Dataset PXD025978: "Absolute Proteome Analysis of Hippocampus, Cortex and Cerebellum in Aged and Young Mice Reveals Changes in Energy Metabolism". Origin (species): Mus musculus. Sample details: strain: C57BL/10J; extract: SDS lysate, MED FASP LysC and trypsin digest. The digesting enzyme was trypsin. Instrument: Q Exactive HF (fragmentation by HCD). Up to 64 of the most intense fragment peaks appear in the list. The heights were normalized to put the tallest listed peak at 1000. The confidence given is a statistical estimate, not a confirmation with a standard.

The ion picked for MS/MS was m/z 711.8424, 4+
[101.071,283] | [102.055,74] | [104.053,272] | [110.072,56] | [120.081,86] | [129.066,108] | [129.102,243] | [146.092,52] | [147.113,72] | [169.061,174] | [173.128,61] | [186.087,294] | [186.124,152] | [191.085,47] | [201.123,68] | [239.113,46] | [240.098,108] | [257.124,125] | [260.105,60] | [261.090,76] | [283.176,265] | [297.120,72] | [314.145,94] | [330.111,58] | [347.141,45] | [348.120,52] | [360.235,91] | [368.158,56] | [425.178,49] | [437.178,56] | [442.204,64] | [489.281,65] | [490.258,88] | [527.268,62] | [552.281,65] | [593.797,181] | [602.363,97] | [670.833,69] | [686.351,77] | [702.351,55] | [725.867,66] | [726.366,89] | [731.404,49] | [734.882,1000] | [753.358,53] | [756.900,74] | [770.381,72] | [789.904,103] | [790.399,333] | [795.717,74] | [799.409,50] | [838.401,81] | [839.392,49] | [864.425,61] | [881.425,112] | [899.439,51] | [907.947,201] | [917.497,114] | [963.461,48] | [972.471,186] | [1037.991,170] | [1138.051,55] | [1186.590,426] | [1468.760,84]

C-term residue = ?
Lysine, symbol K.

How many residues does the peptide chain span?
Residue count: 25.

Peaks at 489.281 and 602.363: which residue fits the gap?
The spacing comes out at 113.082. That corresponds to leucine or isoleucine (L/I), residue mass 113.084.

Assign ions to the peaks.
101.071 (imm. Q) | 102.055 (imm. E) | 104.053 (imm. M) | 129.102 (y1-H2O) | 147.113 (y1) | 169.061 (b2-NH3) | 173.128 (int. SL-CO) | 186.087 (b2) | 186.124 (int. GK) | 201.123 (int. SL) | 257.124 (int. QQ) | 260.105 (int. MQ) | 261.090 (int. ME) | 283.176 (int. PGK) | 297.120 (b3-NH3) | 314.145 (b3) | 330.111 (int. MES-H2O) | 347.141 (int. SMQ) | 348.120 (int. MES) | 360.235 (y3) | 425.178 (b4-NH3) | 442.204 (b4) | 489.281 (y4) | 490.258 (y13+++) | 552.281 (int. PGKPGD) | 593.797 (y10++) | 602.363 (y5) | 686.351 (y12++) | 725.867 (y13-H2O++) | 726.366 (y13-NH3++) | 731.404 (y6) | 734.882 (y13++) | 753.358 (b7-NH3) | 770.381 (b7) | 789.904 (y14-H2O++) | 790.399 (y14-NH3++) | 864.425 (y15++) | 899.439 (y16-NH3++) | 907.947 (y16++) | 917.497 (y7) | 963.461 (y17-H2O++) | 972.471 (y17++) | 1037.991 (y18++) | 1138.051 (y20++) | 1186.590 (y10) | 1468.760 (y13)

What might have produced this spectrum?
GQQQQSLMESMQPGKPGDWELEGRK
Confidence in the match: near certain, 99%
Close rivals: none found